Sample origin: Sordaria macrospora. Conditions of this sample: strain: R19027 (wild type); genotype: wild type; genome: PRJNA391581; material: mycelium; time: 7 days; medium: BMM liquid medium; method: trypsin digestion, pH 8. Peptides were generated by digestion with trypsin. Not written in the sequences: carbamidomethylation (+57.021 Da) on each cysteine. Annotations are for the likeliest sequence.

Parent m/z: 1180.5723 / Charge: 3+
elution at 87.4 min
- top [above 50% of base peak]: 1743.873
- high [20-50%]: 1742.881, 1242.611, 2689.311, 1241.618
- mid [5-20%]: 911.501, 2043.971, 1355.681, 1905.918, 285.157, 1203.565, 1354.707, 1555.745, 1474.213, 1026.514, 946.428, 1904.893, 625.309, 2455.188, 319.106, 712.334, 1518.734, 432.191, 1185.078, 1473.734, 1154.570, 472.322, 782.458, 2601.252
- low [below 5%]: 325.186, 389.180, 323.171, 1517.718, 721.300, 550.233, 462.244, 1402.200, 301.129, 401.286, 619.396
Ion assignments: 401.29 -> y(3); 472.32 -> y(4); 619.40 -> y(5); 782.46 -> y(6); 911.50 -> y(7); 1026.51 -> y(8); 1154.57 -> y(9); 1241.62 -> y(10); 1354.71 -> y(11); 1742.88 -> y(14); 1905.92 -> y(15); 2601.25 -> y(21); 285.16 -> b(3); 432.19 -> b(4); 721.30 -> b(7)-18; 319.11 -> NGM(ox) internal; 325.19 -> PVQ internal; 389.18 -> YPQ internal; 462.24 -> PVQH internal; 625.31 -> PVQHY internal; 1242.61 -> y(10) iso1
Assignment: INGM(ox)YGSLSFSPVQHYPQYISQDEYFALLR - high
Modifications: oxidation on M4 | Elemental formula: C163H235N39O48S | Error: +2.4 ppm | Cleavages seen: 14 of 29 | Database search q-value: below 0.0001 | Protein match: Trehalose-6-phosphate phosphatase (SMACR_07606, A0A8S9A197) | Protein's organism: Sordaria macrospora | Neutral mass: 3538.695 Da